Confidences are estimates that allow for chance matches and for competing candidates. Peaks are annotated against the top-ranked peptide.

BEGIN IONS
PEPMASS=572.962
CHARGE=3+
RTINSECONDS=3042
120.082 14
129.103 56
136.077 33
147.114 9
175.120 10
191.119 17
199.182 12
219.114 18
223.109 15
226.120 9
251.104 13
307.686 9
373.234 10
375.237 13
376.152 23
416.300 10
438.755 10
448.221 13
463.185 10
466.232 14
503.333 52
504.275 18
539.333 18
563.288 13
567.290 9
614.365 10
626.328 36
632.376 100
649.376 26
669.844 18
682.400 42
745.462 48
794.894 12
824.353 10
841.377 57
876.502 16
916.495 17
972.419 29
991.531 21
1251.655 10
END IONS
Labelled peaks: y1 +K = 147.114, y3 +IR = 416.300, y4 +S = 503.333, y5 +E = 632.376, y6 +L = 745.462, y6²⁺ = 373.234, y7 +M = 876.502, y7²⁺ = 438.755, y8 +D = 991.531, y10 +PY = 1251.655, y10²⁺ = 626.328, y11²⁺ +S = 669.844, y13²⁺ +SY = 794.894, b4 = 466.232, b5 +P = 563.288, b7 +YD = 841.377, b8 +M = 972.419, y1-H2O = 129.103, y5-H2O = 614.365, y5-H2O²⁺ = 307.686, b4-H2O = 448.221, b7-NH3 = 824.353, p-NH3³⁺ = 567.290, internal SY-CO = 223.109, internal SY = 251.104, internal PYD = 376.152, internal SPYD = 463.185, Imm-Y = 136.077
First choice: KSYSPYDMLESIRK
Confidence: 99%
Alternatives: none close
Molecular formula: C76H121N19O24S | Cleavages seen: 11 of 13 | Residues whose order the peaks leave open: S2-Y3, I12-R13

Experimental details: Source organism: Homo sapiens. Precursors were fragmented using HCD.